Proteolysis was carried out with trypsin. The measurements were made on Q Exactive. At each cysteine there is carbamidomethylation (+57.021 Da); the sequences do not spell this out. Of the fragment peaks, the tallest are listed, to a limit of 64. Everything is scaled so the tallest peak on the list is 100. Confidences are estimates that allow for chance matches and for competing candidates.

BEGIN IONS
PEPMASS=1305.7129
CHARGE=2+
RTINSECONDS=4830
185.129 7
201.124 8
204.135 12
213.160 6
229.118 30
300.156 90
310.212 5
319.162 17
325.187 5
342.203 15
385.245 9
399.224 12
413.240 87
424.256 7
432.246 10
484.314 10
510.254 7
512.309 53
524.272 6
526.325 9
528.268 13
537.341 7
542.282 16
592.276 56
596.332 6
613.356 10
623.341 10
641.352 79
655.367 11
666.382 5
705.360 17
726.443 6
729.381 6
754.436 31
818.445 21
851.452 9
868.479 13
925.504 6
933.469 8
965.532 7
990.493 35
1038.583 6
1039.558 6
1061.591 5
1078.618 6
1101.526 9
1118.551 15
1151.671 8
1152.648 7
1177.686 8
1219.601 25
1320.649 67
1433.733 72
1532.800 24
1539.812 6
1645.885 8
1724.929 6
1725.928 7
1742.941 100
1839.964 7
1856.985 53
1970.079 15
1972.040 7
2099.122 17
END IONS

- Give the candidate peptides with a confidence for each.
  DLALVEINPLVITTQGDLICLDGK
Conf.: 99%

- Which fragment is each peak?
  * 185.129 = int LA
* 201.124 = a2
* 204.135 = y2
* 213.160 = int LV
* 229.118 = b2
* 300.156 = b3
* 310.212 = int PLV
* 319.162 = y3
* 325.187 = int INP
* 342.203 = int LVE
* 385.245 = a4
* 399.224 = int GDLI
* 413.240 = b4
* 424.256 = int NPLV
* 432.246 = y4
* 484.314 = a5
* 512.309 = b5
* 592.276 = y5
* 613.356 = a6
* 623.341 = b6-H2O
* 641.352 = b6
* 705.360 = y6
* 726.443 = a7
* 754.436 = b7
* 818.445 = y7
* 851.452 = b8-NH3
* 868.479 = b8
* 933.469 = y8
* 965.532 = b9
* 990.493 = y9
* 1061.591 = b10-NH3
* 1078.618 = b10
* 1101.526 = y10-NH3
* 1118.551 = y10
* 1177.686 = b11
* 1219.601 = y11
* 1320.649 = y12
* 1433.733 = y13
* 1532.800 = y14
* 1645.885 = y15
* 1724.929 = y16-H2O
* 1725.928 = y16-H2O 13C
* 1742.941 = y16
* 1839.964 = y17-NH3
* 1856.985 = y17
* 1970.079 = y18
* 2099.122 = y19

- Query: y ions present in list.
  y2, y3, y4, y5, y6, y7, y8, y9, y10, y11, y12, y13, y14, y15, y16, y17, y18 and y19.

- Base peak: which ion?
  m/z 1742.941 is identified as y16, representing the last 16 residues (PLVITTQGDLICLDGK), charge 1+.

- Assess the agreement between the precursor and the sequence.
  The calculated m/z equals 1305.7066; accordingly, the error equals +4.8 ppm.

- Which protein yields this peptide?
  Succinate--CoA ligase [ADP-forming] subunit beta (sucC, Q7N6V5), residues 192 to 215.